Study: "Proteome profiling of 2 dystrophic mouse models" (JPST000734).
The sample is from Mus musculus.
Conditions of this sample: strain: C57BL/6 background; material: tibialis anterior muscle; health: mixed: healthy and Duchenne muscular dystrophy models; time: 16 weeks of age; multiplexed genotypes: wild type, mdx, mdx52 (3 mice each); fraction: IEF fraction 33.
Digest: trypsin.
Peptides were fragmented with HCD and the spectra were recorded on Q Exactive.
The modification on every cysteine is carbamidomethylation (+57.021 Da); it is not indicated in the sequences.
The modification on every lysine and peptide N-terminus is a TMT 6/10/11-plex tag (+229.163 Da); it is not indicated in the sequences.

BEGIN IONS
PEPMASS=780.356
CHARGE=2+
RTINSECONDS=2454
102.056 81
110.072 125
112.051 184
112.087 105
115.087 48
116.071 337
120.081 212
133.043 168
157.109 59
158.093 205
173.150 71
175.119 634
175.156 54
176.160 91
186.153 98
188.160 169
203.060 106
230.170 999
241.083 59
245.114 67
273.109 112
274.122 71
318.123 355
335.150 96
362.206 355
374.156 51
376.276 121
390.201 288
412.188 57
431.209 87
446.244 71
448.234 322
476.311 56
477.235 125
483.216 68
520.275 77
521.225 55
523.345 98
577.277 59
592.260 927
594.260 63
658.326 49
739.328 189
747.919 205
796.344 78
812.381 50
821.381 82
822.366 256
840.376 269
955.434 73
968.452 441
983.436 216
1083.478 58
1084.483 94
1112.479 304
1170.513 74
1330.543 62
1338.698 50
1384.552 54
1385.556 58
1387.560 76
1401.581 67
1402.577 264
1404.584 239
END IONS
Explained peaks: 102.056: Imm-E; 112.087: Imm-R-NH3; 120.081: Imm-F; 133.043: Imm-C(cam); 157.109: y1-H2O; 158.093: y1-NH3; 175.119: y1; 230.170: whole tag; 245.114: int TE(me); 273.109: int E(me)E; 274.122: int IC; 318.123: y2-NH3; 335.150: y2; 362.206: a1; 374.156: int TE(me)E; 390.201: b1; 431.209: y3-NH3; 448.234: y3; 477.235: b2; 521.225: int FTE(me)E; 577.277: y4; 592.260: b3; 739.328: b4; 812.381: a5; 821.381: y6; 822.366: b5-H2O; 840.376: b5; 955.434: a6; 968.452: y7; 983.436: b6; 1083.478: y8; 1084.483: a7; 1112.479: b7; 1170.513: y9
Candidates, best first:
- CSDFTE(me)EICR (0.90)
PTMs: methylation on E6
Formula: C61[13C]4H103N16[15N]O23S2
Calculated mass: 1558.6959 Da
Share of listed intensity explained: 70%
Bond coverage: 9 of 9
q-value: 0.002
Organism: Mus musculus
Measured neutral mass: 1558.697 Da